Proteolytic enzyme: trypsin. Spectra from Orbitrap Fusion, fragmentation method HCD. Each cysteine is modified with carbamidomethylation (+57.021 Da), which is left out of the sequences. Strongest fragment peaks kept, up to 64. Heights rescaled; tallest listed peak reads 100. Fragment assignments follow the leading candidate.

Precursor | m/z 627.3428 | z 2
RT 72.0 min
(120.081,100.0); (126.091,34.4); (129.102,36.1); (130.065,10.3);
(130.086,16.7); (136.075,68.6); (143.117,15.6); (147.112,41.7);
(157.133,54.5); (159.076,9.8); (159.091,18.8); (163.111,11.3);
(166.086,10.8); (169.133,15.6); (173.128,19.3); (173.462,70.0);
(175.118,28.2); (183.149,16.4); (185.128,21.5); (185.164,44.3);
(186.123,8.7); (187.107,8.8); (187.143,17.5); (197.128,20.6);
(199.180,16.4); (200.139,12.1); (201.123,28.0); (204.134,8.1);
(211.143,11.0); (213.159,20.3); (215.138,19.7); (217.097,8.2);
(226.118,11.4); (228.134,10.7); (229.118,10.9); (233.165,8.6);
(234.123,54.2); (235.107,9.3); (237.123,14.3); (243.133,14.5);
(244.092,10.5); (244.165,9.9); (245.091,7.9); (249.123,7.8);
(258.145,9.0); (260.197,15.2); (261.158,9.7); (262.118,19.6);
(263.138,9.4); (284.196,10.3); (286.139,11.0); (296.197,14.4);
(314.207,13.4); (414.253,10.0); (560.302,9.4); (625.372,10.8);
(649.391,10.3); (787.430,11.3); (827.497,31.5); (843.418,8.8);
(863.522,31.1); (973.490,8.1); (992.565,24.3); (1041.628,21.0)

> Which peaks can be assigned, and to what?
m/z 147.112: y(1) +K
m/z 260.197: y(2) +I
m/z 649.391: y(5) +ELF
m/z 863.522: y(7) +TI
m/z 992.565: y(8) +E
m/z 262.118: b(2) +NF
m/z 129.102: y(1)-H2O
m/z 130.086: y(1)-NH3
m/z 245.091: b(2)-NH3
m/z 234.123: a(2)
m/z 120.081: F immonium

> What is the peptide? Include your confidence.
NFETIELFIK
Confidence: 99%

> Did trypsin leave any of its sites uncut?
Zero.